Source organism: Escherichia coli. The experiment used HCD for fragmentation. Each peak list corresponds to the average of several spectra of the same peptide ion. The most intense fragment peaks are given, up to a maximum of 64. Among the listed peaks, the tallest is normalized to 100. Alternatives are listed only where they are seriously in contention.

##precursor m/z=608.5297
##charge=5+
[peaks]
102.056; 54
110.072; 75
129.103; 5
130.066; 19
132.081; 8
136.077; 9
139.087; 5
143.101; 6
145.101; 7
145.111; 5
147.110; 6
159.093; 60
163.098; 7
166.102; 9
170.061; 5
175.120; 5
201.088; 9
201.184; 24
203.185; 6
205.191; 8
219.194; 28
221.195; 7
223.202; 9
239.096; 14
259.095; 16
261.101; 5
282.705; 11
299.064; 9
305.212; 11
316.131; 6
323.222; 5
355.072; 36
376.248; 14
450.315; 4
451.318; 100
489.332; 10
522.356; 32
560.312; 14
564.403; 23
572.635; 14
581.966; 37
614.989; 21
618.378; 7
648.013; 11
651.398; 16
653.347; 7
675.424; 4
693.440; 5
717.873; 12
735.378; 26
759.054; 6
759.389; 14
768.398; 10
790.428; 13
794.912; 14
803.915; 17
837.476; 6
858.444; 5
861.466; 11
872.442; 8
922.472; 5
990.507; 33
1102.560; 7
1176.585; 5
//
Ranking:
1) (itraq8)-RLETWEWETAHVVFDAAELK(itraq8) [99%]
Mods: an iTRAQ 8-plex tag on the N-terminus and an iTRAQ 8-plex tag on K20 | Formula: C126[13C]14H212N34[15N]2O39 | Monoisotopic mass: 3037.6123 Da | Bond coverage: 13 of 19 | Protein match: 3-demethoxyubiquinol 3-hydroxylase (ubiF, P75728) | Protein positions: 82-101 | Residues whose order the peaks leave open: R1-E6, F14-D15
Fragment assignments:
- y1, 451.318
- y2, 564.403
- y2++, 282.705
- y3, 693.440
- b6++, 560.312
- b7++, 653.347
- b8++, 717.873
- b9++, 768.398
- b10++, 803.915
- b11++, 872.442
- b11+++, 581.966
- b12+++, 614.989
- b13+++, 648.013
- b15++, 1102.560
- b15+++, 735.378
- b16+++, 759.054
- b9-H2O++, 759.389
- b10-H2O++, 794.912
- internal-AE, 201.088
- internal-WE, 316.131
- imm. E, 102.056
- imm. H, 110.072
- imm. W, 159.093
- intact tag, 305.212